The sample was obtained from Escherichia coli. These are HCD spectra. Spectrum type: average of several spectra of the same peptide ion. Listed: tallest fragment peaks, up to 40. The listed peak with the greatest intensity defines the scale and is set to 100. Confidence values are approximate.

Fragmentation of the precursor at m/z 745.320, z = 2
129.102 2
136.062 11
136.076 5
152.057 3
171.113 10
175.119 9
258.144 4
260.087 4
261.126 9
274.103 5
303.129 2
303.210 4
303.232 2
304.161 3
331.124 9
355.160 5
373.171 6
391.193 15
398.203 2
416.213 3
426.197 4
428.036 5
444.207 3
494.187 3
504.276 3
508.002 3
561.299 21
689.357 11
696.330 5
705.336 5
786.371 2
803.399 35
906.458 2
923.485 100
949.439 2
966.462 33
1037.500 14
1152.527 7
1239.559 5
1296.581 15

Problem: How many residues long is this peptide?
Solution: Residue count: 13.

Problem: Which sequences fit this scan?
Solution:
- IGS(ph)DAYNQGLSER 99%

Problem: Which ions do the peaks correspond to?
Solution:
803.399	y7
966.462	y8
561.299	y5
391.193	y3
1037.500	y9
689.357	y6
171.113	b2
175.119	y1
1152.527	y10
355.160	b4-H3PO4
136.076	immonium Y
696.330	precursor-H3PO4(2+)
426.197	b5-H3PO4
258.144	int. GLS
504.276	y4
304.161	y2
786.371	y7-NH3
949.439	y8-NH3

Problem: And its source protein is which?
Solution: Outer membrane protein A (ompA, P0A910), residues 264 to 276.

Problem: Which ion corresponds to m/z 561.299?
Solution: mz=561.299; ion=y5; description=the last 5 residues (GLSER), charge 1+

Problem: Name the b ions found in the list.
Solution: b2.